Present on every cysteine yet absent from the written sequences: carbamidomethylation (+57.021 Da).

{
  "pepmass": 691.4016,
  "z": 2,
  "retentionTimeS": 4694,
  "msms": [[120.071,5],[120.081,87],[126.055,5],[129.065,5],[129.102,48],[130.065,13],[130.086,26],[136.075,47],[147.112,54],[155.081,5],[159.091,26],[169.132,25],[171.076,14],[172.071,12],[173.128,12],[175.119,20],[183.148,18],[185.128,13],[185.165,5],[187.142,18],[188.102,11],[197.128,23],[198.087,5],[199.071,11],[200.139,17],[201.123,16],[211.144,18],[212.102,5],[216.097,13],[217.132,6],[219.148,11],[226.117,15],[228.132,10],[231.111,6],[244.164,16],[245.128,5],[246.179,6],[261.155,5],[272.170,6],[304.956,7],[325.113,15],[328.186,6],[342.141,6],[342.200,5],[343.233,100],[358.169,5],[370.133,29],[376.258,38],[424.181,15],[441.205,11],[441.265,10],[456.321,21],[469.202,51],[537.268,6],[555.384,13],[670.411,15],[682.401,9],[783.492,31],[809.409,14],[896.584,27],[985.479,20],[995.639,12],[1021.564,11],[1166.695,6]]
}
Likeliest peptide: QSGNVLLDVLPVK [very high]
Matched intensity: 55%; Bonds covered: 10 of 12; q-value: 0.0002; Neutral mass: 1380.789 Da
Explained peaks: {"y1-H2O": 129.102, "y1-NH3": 130.086, "y1": 147.112, "PV-CO internal": 169.132, "GN internal": 172.071, "LP-CO internal": 183.148, "a2": 188.102, "PV internal": 197.128, "b2-H2O": 198.087, "b2-NH3": 199.071, "LP internal": 211.144, "b2": 216.097, "a3": 245.128, "y2": 246.179, "LDV internal": 328.186, "LLD internal": 342.200, "y3": 343.233, "SGNV internal": 358.169, "b4-NH3": 370.133, "y4": 456.321, "b5-NH3": 469.202, "y5": 555.384, "y6": 670.411, "parent-H2O++": 682.401, "y7": 783.492, "b8-H2O": 809.409, "y8": 896.584, "y9": 995.639, "b10-H2O": 1021.564, "y11": 1166.695}

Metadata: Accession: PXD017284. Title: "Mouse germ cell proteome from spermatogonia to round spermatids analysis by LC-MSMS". The sample is from Mus musculus. Sample details: material: male germ cells; fraction: fraction 4. Proteolysis: trypsin. Which instrument and fragmentation? Q Exactive HF and HCD.